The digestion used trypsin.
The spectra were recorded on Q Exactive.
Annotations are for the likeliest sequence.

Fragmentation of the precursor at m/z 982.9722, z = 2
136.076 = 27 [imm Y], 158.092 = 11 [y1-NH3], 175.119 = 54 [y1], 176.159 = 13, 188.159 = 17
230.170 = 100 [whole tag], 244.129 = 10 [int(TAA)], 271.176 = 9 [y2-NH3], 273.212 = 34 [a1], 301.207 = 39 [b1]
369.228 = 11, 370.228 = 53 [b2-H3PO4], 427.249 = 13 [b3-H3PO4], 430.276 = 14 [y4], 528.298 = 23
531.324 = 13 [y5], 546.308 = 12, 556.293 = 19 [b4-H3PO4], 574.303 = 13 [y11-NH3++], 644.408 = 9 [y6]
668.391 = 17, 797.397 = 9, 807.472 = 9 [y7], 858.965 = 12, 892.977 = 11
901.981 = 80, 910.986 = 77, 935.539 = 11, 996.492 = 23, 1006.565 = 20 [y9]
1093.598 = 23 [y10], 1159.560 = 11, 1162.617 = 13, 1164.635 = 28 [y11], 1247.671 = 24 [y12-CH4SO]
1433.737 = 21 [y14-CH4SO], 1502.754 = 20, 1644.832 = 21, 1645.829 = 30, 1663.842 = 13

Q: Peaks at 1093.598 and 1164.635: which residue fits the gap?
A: Observed 71.037, residue mass 71.037, matched to alanine (A).

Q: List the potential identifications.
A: [+229.1629]-AS[+79.9663]GEM[+15.9949]ASAQYITAALR
Confidence in the match: secure, 99%
Close rivals: -

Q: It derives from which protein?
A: Ubiquitin carboxyl-terminal hydrolase 14 (USP14, P54578), residues 142 to 157.

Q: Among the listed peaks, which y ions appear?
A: y1, y4, y5, y6, y7, y9, y10 and y11.

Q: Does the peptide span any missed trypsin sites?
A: The peptide contains none.

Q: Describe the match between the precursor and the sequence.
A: Calculated m/z 982.9711 implies an error of +1.1 ppm.